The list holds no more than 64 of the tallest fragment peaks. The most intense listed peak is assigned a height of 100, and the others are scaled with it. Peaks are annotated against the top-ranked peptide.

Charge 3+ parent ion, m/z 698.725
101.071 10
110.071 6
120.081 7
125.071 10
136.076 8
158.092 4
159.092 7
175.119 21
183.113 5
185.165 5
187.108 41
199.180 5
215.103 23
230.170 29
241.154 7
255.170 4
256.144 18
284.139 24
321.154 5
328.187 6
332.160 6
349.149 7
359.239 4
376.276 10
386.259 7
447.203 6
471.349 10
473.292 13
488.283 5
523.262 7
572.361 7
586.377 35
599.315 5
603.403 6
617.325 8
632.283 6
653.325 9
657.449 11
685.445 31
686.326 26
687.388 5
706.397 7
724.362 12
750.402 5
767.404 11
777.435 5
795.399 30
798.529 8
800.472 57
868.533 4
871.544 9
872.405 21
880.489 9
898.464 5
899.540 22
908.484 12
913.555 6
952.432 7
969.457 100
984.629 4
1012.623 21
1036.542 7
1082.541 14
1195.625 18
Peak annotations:
175.12 → y1
523.26 → y4
686.33 → y5
872.41 → y6
969.46 → y7
1082.54 → y8
1195.63 → y9
215.10 → b2
328.19 → b3
685.45 → b4
800.47 → b5
899.54 → b6
1012.62 → b7
158.09 → y1-NH3
321.15 → y2-NH3
952.43 → y7-NH3
187.11 → a2
657.45 → a4
871.54 → a6
984.63 → a7
256.14 → internal PW-CO
284.14 → internal PW
349.15 → internal YNA
447.20 → internal PWY
471.35 → internal LK[TMT6plex]
473.29 → internal K[TMT6plex]D
572.36 → internal K[TMT6plex]DV
586.38 → internal LK[TMT6plex]D
632.28 → internal PWYNA
136.08 → immonium Y
159.09 → immonium W
230.17 → intact tag
Proposed sequence: DVLK[TMT6plex]DVLLPWYNAYR - 99%
Modifications: a TMT 6/10/11-plex tag on K4
Molecular formula: C97[13C]4H153N22[15N]O25
Matched intensity: 72%
Bond coverage: 11 of 14
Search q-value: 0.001
Taxon: Homo sapiens
Precursor neutral mass: 2093.153 Da

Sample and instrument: Sample from Homo sapiens. Sample conditions: material: esophageal biopsy; multiplexed: Barrett's esophagus, paired adjacent normal and non-Barrett's control biopsies. Proteins were proteolysed with trypsin. What were the spectra measured on? Q Exactive HF-X. The software merged each recognised isotope cluster into one peak at charge 1.